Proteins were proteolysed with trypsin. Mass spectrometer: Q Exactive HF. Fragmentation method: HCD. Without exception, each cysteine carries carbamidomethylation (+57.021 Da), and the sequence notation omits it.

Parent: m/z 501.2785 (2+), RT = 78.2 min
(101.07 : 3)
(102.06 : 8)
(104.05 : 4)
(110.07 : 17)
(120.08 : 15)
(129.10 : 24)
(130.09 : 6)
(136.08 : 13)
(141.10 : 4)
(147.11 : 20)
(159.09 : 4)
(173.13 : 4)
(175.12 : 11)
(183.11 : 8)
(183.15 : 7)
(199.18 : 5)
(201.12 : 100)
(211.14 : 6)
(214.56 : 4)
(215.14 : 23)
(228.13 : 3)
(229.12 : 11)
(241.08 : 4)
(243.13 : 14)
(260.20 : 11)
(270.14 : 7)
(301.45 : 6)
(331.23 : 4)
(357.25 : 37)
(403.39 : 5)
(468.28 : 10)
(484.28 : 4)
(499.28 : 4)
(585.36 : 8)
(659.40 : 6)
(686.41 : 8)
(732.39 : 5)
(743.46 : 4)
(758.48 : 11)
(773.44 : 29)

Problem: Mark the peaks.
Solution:
y1	147.11
y2	260.20
y3	357.25
y5	585.36
y6	686.41
y7	773.44
b2	229.12
y1-H2O	129.10
y1-NH3	130.09
y4-H2O	468.28
a2	201.12
int PL-CO	183.15
int PL	211.14
E immonium	102.06

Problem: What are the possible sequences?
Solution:
1. DLSTVEPLK - 0.99